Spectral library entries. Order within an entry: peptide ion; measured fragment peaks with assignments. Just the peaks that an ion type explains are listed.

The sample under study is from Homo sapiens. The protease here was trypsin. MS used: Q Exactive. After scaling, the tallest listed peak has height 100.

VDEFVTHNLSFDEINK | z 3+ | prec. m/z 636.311
102.055	20	Imm-E
110.072	42	Imm-H
120.081	50	Imm-F
129.102	96	y1-18
130.087	19	y1-17
147.113	32	y1
187.108	86	a2
215.103	100	b2
239.114	21	TH internal
244.130	14	y2-17
245.077	46	DE internal
261.156	71	y2
277.118	16	EF internal
344.145	22	b3
374.243	19	y3
392.144	30	DEF internal
503.283	22	y4
608.801	25	y10(2+)
618.312	18	y5
659.325	23	y11(2+)
765.377	21	y6
782.396	20	y13(2+)
846.913	14	y14(2+)
847.420	17	y14(2+) M+1
852.407	30	y7
904.427	27	y15(2+)
965.495	15	y8
1079.533	28	y9
Confidence in the match: secure, 99%